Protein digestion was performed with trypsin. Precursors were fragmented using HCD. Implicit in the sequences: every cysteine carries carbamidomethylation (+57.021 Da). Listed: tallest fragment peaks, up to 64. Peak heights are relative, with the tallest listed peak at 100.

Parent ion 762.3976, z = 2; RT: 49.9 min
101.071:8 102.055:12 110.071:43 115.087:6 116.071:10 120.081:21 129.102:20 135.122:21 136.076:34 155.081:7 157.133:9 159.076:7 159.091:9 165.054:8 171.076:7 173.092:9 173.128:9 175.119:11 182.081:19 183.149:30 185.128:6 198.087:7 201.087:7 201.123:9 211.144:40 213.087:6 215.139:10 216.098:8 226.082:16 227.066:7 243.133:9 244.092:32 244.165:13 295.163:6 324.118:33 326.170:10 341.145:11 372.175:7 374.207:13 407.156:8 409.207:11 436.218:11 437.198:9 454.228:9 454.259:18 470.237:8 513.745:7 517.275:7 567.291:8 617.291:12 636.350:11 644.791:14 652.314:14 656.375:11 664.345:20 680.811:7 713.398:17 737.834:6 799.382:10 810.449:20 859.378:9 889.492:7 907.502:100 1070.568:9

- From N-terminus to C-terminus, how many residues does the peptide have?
  A total of 14 residues.

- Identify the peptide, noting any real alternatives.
  QDPLYPPGPPAFPK
Confidence in the match: 0.99

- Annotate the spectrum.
  101.071 [a1]; 120.081 [imm(F)]; 129.102 [y1-H2O]; 136.076 [imm(Y)]; 155.081 [int PG]; 183.149 [int PL-CO]; 211.144 [int PL]; 213.087 [int DP]; 216.098 [a2]; 226.082 [b2-H2O]; 227.066 [b2-NH3]; 244.092 [b2]; 244.165 [y2]; 324.118 [b3-NH3]; 326.170 [int DPL]; 341.145 [b3]; 374.207 [y3-NH3]; 436.218 [b4-H2O]; 437.198 [b4-NH3]; 454.228 [b4]; 454.259 [y9++]; 517.275 [int PPGPPA]; 567.291 [int PGPPAF]; 617.291 [b5]; 656.375 [y6]; 713.398 [y7]; 810.449 [y8]; 907.502 [y9]; 1070.568 [y10]

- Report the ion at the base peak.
  What appears at m/z 907.502 is y9, namely the last 9 residues (PPGPPAFPK), charge 1+.

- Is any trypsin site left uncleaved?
  None present.